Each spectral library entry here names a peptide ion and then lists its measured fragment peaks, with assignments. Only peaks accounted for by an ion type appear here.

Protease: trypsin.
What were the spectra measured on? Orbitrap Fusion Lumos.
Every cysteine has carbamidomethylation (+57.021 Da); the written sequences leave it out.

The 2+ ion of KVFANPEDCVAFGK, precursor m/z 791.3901
101.107 6 a1
120.081 25 imm F
129.102 77 y1-H2O
130.086 6 y1-NH3
147.113 12 y1
186.124 8 y2-H2O
191.118 7 internal-FA-CO
200.175 7 a2
204.134 35 y2
210.160 8 b2-H2O
219.113 9 internal-FA
219.148 4 internal-VF-CO
227.102 4 internal-PE
228.170 8 b2
247.143 4 internal-VF
331.143 6 internal-CVA
333.155 10 internal-FAN
342.129 18 internal-PED
347.245 4 a3
351.202 36 y3
357.228 7 b3-H2O
358.209 5 b3-NH3
375.239 8 b3
418.280 8 a4
422.239 31 y4
446.171 5 internal-DCVA
446.276 12 b4
456.173 4 internal-NPED
502.159 13 internal-PEDC
521.309 8 y5
543.293 29 b5-NH3
560.321 8 b5
601.230 14 internal-PEDCV
672.265 23 internal-PEDCVA
681.338 20 y6
796.364 14 y7
901.438 13 b8
925.403 6 y8
1022.459 100 y9
1061.469 16 b9
1136.501 21 y10
1160.536 7 b10
1207.537 17 y11
1231.573 12 b11
1354.609 26 y12
1453.677 6 y13
1581.766 27 precursor
Probability: 99%

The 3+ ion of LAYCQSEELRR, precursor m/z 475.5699
112.087 2 imm R-NH3
133.043 3 imm C(cam)
136.076 27 imm Y
157.133 16 a2
175.119 10 y1
185.128 7 b2
207.112 5 internal-AY-CO
222.655 1 y3++
235.107 1 internal-AY
287.177 1 y4++
289.096 2 internal-CQ
314.195 1 y2-NH3
324.101 5 internal-YC
427.276 1 y3-NH3
444.302 3 y3
450.239 3 y7-H2O++
530.253 1 y8-H2O++
556.320 3 y4-NH3
573.346 3 y4
685.368 2 y5-NH3
772.394 8 y6-NH3
789.421 7 y6
900.453 13 y7-NH3
917.478 13 y7
1060.485 13 y8-NH3
1077.509 48 y8
1223.551 5 y9-NH3
1240.571 100 y9
1311.608 87 y10
Probability: 99%

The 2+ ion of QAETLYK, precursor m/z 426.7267
101.071 8 a1
102.055 22 imm E
129.102 44 y1-H2O
130.086 46 y1-NH3
136.076 69 imm Y
147.113 73 y1
172.108 8 a2
173.092 3 internal-AE-CO
182.092 23 b2-H2O
183.076 26 b2-NH3
187.144 8 internal-TL-CO
200.103 4 b2
201.086 4 internal-AE
213.087 15 internal-ET-H2O
215.139 8 internal-TL
231.097 7 internal-ET
284.124 9 internal-AET-H2O
292.165 11 y2-H2O
293.147 3 y2-NH3
302.134 5 internal-AET
310.175 100 y2
311.134 10 b3-H2O
312.118 11 b3-NH3
326.171 10 internal-ETL-H2O
344.181 5 internal-ETL
412.182 28 b4-H2O
413.166 19 b4-NH3
423.259 24 y3
524.307 28 y4
635.339 27 y5-H2O
653.350 21 y5
688.331 7 b6-H2O
706.345 3 b6
724.385 10 y6
Probability: 99%